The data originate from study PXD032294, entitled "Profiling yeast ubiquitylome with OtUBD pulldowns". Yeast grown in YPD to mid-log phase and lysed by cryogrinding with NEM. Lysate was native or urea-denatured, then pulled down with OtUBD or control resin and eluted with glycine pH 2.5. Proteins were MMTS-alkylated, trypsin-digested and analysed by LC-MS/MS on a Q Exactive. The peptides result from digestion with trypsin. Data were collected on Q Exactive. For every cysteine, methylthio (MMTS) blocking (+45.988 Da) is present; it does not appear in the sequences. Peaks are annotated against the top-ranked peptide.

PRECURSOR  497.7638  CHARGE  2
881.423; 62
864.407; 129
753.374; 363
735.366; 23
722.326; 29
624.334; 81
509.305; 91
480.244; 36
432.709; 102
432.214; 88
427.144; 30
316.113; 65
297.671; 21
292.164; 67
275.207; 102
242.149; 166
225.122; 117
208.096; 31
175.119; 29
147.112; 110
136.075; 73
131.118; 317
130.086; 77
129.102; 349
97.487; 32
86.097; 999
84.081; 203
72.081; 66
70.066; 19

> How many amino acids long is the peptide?
The peptide is 8 residues long.

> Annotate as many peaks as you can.
84.081 [immonium K-NH3]; 86.097 [immonium L/I]; 129.102 [y1-H2O]; 130.086 [y1-NH3]; 136.075 [immonium Y]; 147.112 [y1]; 225.122 [b2-NH3]; 242.149 [b2]; 275.207 [y2]; 292.164 [int. YK]; 316.113 [int. EDA]; 432.214 [y7-H2O++]; 432.709 [y7-NH3++]; 509.305 [y4]; 624.334 [y5]; 735.366 [y6-H2O]; 753.374 [y6]; 864.407 [y7-NH3]

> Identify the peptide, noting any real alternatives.
LQEDAYKK (prob. 0.99)

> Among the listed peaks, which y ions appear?
y1, y2, y4, y5 and y6.

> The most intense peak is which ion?
The ion at m/z 86.097 is immonium L/I, corresponding to the immonium ion of leucine or isoleucine.